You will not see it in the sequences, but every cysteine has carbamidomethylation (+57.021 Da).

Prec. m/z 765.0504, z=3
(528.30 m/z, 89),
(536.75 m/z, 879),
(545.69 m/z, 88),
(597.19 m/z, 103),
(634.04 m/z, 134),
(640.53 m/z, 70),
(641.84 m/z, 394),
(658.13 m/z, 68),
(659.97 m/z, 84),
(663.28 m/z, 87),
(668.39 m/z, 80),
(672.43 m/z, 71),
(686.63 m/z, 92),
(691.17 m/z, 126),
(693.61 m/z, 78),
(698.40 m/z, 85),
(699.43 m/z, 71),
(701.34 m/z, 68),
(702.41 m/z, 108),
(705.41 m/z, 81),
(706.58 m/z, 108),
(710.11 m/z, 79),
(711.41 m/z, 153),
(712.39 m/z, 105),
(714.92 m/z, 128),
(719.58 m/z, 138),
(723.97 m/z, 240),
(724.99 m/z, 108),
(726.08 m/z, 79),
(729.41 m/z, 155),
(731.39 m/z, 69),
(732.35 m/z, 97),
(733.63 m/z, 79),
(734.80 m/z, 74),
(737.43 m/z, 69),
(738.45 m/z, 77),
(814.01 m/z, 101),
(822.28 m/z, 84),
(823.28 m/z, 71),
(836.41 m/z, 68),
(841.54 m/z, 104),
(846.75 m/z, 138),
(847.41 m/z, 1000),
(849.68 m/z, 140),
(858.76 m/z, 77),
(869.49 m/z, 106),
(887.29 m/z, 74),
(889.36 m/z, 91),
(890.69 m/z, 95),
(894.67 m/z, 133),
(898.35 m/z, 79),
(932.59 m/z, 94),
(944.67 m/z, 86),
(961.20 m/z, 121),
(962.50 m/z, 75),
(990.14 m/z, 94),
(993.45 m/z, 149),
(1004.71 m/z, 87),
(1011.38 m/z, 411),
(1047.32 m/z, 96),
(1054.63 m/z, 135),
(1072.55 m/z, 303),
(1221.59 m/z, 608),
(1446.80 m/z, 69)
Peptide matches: {"LQTHDESSLPLPQPSPFM(+15.99)PR": "fairly confident, 90%"}
Modified residues: oxidation on M18 | Molecular formula: C101H157N27O32S | Monoisotopic mass: 2292.1209 Da | Precursor error: +3.7 ppm | Share of listed intensity explained: 50% | Bonds covered: 6 of 19 | Neutral mass: 2292.129 Da
Peak identities: 663.28 -> y5; 847.41 -> y7 +PS; 1072.55 -> y9 +PQ; 536.75 -> y9++; 641.84 -> y11++ +PL; 698.40 -> y12++ +L; 898.35 -> b8; 1221.59 -> b11 +LPL; 659.97 -> b12++ +P; 1446.80 -> b13 +Q; 723.97 -> b13++; 732.35 -> y6-H2O; 993.45 -> b9-H2O; 714.92 -> b13-H2O++; 1011.38 -> b9 or b18++

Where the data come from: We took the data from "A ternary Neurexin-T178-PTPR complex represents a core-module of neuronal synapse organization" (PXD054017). The study's record names Mus musculus and Rattus norvegicus. Recorded for this sample: material: brain membrane fraction; genotype: NRX3 knockout; treatment: affinity purification with anti-NRX3; method: Orbitrap Elite, CID top10. The peptides result from digestion with trypsin. The spectra were recorded with CID fragmentation. Low-resolution MS/MS; allow 0.5 m/z on fragment masses.